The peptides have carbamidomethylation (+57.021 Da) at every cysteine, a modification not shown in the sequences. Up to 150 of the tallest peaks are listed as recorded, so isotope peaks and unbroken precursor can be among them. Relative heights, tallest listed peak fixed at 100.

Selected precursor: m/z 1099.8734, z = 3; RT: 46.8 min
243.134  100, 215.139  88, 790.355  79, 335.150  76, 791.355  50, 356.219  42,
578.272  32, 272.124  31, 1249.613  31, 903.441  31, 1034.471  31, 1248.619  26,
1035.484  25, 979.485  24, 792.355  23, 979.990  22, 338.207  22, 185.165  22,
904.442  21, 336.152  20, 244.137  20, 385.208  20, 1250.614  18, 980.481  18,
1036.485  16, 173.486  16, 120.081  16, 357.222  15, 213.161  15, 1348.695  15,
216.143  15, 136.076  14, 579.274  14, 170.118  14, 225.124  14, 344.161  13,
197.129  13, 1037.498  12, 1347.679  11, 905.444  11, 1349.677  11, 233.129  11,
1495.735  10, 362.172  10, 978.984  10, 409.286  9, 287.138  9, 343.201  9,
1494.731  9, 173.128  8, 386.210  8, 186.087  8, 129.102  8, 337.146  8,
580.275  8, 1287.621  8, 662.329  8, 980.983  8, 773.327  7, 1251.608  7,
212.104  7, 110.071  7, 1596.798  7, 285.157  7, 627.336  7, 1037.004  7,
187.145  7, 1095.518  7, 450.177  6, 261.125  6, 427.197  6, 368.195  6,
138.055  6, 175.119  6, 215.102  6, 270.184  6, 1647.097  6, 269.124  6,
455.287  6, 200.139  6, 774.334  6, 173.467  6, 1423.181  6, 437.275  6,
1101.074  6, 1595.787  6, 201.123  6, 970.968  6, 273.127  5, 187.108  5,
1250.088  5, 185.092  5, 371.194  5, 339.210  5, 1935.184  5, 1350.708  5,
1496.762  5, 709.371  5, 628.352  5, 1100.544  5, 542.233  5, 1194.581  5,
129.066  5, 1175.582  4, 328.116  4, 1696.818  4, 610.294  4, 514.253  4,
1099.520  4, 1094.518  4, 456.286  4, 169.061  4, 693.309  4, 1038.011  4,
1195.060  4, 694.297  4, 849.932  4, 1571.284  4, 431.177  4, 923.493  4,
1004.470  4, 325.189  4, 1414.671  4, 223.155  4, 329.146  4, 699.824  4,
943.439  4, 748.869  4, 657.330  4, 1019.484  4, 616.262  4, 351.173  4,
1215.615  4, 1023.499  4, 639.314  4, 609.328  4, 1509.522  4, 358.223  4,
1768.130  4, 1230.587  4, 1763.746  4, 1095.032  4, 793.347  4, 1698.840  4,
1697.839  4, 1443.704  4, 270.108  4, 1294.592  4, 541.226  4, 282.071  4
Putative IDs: {"EILVGDVGQTVDDPYTTFVK[+86.0368]MLPDKDCR": "90%"}
Mass error: +1.2 ppm
Bonds covered: 15 of 27
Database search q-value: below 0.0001
Protein's organism: Mus musculus
Precursor neutral mass: 3296.598 Da
Ion assignments: 243.134 (b2); 215.139 (a2); 790.355 (y6); 335.150 (y2); 791.355 (y6 isotope); 356.219 (b3); 578.272 (y4); 272.124 (internal VGD); 1249.613 (y9 isotope); 903.441 (y7); 1034.471 (y8); 1248.619 (y9); 792.355 (y6 2nd isotope); 338.207 (b3-H2O); 185.165 (internal LV-CO); 904.442 (y7 isotope); 336.152 (y2 isotope); 244.137 (b2 isotope); 385.208 (internal LVGD); 1250.614 (y9 2nd isotope); 120.081 (imm F); 357.222 (b3 isotope); 213.161 (internal LV); 216.143 (a2 isotope); 136.076 (imm Y); 579.274 (y4 isotope); 225.124 (b2-H2O); 344.161 (internal PYT-H2O); 1347.679 (y10); 905.444 (y7 2nd isotope); 233.129 (internal PY-CO); 362.172 (internal PYT); 978.984 (y15++); 287.138 (internal GQT); 173.128 (internal TV-CO); 386.210 (internal LVGD isotope); 186.087 (internal GQ); 580.275 (y4 2nd isotope); 773.327 (y6-NH3); 1251.608 (y9 3rd isotope); 1596.798 (y12 isotope); 285.157 (internal VGQ); 627.336 (b6); 450.177 (y3); 261.125 (internal PY); 175.119 (y1); 215.102 (internal DV); 270.184 (internal LVG); 269.124 (internal GQT-H2O); 455.287 (b4); 774.334 (y6-NH3 isotope); 437.275 (b4-H2O); 1595.787 (y12); 201.123 (internal TV); 273.127 (internal VGD isotope); 187.108 (internal DV-CO); 371.194 (internal VGDV); 339.210 (b3-H2O isotope); 328.116 (internal DDP); 431.177 (internal TVDD); 329.146 (internal GDVG); 609.328 (b6-H2O); 358.223 (b3 2nd isotope)

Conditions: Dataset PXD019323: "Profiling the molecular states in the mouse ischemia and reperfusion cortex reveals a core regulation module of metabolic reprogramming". The sample was sourced from Mus musculus. Cleavage enzyme: trypsin. Instrument: Q Exactive Plus, HCD.